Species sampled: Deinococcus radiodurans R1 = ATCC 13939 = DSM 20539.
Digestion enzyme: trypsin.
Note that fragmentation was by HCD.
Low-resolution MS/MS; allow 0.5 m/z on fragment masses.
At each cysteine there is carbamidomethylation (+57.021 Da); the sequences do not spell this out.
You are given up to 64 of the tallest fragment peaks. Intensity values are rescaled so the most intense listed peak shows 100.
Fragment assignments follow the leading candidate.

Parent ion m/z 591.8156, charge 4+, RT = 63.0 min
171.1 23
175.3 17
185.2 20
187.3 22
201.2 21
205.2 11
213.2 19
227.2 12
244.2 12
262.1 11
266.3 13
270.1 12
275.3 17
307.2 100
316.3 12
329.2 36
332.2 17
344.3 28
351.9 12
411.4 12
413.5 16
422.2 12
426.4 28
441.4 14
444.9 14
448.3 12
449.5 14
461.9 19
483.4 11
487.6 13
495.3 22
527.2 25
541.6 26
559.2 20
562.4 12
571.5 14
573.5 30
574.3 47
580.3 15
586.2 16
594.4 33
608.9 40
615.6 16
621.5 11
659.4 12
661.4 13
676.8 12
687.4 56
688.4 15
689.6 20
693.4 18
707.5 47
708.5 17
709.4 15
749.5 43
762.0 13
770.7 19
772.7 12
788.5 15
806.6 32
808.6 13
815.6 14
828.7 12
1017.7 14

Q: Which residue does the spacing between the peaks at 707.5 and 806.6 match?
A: The observed gap, 99.1, agrees with the residue mass of valine (V), 99.1.

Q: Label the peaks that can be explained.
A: y2 +KK (275.3); y6 (687.4); y6^2 (344.3); y7 +Q (815.6); y9^2 +SA (487.6); y11^2 +GE (580.3); y12^2 +G (608.9); b2 +LV (213.2); b5 +HDE (594.4); b6 +L (707.5); b7 +V (806.6); b7-18 (788.5); b9-18 (1017.7); a2 (185.2); y6 isotope (688.4); b6 isotope (708.5)

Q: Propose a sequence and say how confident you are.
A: LVHDELVQTLGGESAQPSLDKK
Confidence in the match: 0.99
Close rivals: none

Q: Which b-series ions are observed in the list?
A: b2, b5, b6 and b7.

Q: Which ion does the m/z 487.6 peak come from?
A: At m/z 487.6 the ion is y9^2, which denotes the last 9 residues (SAQPSLDKK), charge 2+.

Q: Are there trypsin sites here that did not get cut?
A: 1 in total, after K21.